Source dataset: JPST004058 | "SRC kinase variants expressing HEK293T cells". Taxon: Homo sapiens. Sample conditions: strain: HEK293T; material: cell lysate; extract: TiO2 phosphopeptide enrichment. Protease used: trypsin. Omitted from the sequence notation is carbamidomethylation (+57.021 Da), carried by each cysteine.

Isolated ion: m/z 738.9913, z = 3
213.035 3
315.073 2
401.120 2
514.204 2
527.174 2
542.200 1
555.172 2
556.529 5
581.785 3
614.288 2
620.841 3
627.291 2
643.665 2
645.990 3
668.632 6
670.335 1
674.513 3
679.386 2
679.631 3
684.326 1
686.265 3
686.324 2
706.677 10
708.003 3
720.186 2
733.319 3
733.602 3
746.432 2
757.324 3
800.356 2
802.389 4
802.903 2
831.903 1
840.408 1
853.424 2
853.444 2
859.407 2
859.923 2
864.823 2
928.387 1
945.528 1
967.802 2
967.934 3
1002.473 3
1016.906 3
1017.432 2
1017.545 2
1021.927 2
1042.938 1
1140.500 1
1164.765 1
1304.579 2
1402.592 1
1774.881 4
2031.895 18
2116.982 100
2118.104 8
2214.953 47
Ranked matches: {"IS[+79.9663]CGGGINVDVNQHPDGGPGGK": 0.90}
PTMs: phosphorylation on S2 | Species: Homo sapiens | Observed mass: 2213.952 Da | Residues whose order the peaks leave open: I1-S2, C3-G4, I7-D10, V11-H14, P15-K22
Explained peaks: 514.204 is b6-H3PO4; 555.172 is b5; 581.785 is y12^2; 627.291 is b7-H3PO4; 684.326 is y8; 733.319 is precursor-NH3^3; 757.324 is b14-H2O^2; 802.389 is y16^2; 840.408 is b9-H3PO4; 859.407 is y18^2; 967.934 is y20^2; 1042.938 is y21-NH3^2; 2214.953 is precursor